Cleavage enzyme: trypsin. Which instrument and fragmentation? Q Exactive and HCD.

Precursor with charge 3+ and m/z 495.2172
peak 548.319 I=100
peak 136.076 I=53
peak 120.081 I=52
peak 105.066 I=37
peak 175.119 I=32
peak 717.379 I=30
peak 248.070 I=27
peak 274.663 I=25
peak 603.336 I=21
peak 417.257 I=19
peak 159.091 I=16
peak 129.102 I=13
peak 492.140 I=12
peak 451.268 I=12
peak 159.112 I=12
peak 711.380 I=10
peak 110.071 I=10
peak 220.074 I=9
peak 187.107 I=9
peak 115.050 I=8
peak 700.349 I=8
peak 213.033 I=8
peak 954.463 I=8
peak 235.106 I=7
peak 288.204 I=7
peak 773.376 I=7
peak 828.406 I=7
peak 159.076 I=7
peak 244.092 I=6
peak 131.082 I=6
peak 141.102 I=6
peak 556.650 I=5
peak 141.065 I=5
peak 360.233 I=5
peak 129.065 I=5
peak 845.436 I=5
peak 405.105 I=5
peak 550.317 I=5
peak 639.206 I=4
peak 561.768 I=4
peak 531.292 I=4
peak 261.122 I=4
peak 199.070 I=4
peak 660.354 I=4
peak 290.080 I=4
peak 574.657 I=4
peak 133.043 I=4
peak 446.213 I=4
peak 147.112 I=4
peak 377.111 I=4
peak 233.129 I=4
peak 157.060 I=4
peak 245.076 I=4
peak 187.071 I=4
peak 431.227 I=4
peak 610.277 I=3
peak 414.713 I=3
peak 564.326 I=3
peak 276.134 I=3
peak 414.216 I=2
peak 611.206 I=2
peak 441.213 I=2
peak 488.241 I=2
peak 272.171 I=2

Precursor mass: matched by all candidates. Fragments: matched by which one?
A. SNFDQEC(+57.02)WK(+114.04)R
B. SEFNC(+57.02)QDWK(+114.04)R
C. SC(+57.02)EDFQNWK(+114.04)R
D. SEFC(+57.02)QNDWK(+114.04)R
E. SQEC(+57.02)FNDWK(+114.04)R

C, sequence SC(+57.02)EDFQNWK(+114.04)R. Ion matches (b and y): 3 for A, 3 for B, 9 for C, 3 for D and 3 for E.

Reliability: 99%
Peak annotations:
- 120.081: imm(F)
- 133.043: imm(C(cam))
- 159.091: imm(W)
- 175.119: y1
- 220.074: a2
- 248.070: b2
- 377.111: b3
- 405.105: internal C(+57.02)ED
- 414.713: y5-NH3 2+
- 417.257: y2
- 488.241: y6-NH3 2+
- 492.140: b4
- 603.336: y3
- 610.277: y8-NH3 2+
- 639.206: b5
- 700.349: y4-NH3
- 717.379: y4
- 828.406: y5-NH3
- 845.436: y5